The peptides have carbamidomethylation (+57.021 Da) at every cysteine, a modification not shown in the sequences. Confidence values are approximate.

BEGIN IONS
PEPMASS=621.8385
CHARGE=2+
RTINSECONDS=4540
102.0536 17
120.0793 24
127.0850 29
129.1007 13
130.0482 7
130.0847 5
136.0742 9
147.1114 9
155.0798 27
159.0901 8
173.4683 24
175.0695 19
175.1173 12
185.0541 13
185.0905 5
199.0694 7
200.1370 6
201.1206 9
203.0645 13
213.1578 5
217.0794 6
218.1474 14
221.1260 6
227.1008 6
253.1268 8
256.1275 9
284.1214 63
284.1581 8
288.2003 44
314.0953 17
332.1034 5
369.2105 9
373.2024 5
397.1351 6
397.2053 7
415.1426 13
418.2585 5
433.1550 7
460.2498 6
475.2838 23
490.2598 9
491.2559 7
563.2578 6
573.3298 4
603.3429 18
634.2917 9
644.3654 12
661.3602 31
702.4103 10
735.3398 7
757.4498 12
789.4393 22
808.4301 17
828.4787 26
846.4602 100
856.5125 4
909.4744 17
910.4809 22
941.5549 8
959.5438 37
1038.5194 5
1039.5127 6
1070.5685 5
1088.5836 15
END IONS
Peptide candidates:
#1 GPELGSVLSDLR (confidence 99%)
Modifications: none; Monoisotopic mass: 1241.6616 Da; Explained intensity: 53%; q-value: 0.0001; Measured neutral mass: 1241.662 Da; Order not shown by the fragments: G1-P2, S9-D10
Assigned peaks: y1 (175.1173) | y2 (288.2003) | y4 (490.2598) | y5 (603.3429) | y6 (702.4103) | y7 (789.4393) | y8 (846.4602) | y9 (959.5438) | y10 (1088.5836) | b2 (155.0798) | b3 (284.1214) | b4 (397.2053) | y10-H2O (1070.5685) | a2 (127.0850) | a3 (256.1275) | a4 (369.2105) | internal SD-CO (175.0695) | internal SD-H2O (185.0541) | internal LS (201.1206) | internal SD (203.0645) | internal VL (213.1578) | internal PE (227.1008) | immonium E (102.0536)

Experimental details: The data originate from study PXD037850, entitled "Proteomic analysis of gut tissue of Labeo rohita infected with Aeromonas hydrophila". Origin (species): Labeo rohita. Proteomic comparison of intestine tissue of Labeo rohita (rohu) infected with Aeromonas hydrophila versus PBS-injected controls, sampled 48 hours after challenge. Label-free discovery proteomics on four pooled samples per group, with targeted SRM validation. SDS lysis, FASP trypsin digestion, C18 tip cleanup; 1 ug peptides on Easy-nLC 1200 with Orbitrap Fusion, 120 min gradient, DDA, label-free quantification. The digestion used trypsin. Acquisition details: instrument Orbitrap Fusion, fragmentation HCD.